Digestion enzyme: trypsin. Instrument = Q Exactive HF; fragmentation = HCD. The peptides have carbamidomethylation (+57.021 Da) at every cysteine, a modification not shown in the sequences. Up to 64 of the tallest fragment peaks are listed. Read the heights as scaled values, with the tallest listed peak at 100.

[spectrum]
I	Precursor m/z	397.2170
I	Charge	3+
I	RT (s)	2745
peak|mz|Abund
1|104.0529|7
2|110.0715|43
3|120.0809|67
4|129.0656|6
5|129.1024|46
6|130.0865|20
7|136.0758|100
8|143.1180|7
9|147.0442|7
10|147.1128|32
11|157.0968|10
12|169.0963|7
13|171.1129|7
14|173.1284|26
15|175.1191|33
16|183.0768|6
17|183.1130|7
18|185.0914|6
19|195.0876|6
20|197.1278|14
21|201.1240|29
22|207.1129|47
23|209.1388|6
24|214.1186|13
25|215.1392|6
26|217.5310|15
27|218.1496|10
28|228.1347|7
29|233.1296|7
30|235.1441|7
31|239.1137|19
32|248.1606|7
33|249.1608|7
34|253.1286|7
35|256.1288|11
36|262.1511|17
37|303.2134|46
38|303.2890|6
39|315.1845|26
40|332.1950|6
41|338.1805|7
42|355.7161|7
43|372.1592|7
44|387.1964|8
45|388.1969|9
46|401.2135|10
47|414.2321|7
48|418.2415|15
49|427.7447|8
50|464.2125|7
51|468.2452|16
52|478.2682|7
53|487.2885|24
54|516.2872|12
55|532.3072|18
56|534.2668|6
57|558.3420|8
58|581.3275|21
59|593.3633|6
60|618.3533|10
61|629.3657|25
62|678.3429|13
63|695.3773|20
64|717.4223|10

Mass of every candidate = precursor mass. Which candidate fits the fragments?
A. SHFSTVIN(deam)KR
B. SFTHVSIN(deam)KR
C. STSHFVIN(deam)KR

SFTHVSIN(deam)KR, choice B. Count the b and y ions that match: 3 for A, 7 for B and 3 for C.

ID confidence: firm
Peak identities: 120.0809 Imm-F; 207.1129 a2; 303.2134 y2; 110.0715 Imm-H; 175.1191 y1; 418.2415 y3; 618.3533 y5; 717.4223 y6; 401.2135 y3-NH3; 427.7447 y7++; 478.2682 y8++; 338.1805 int. THV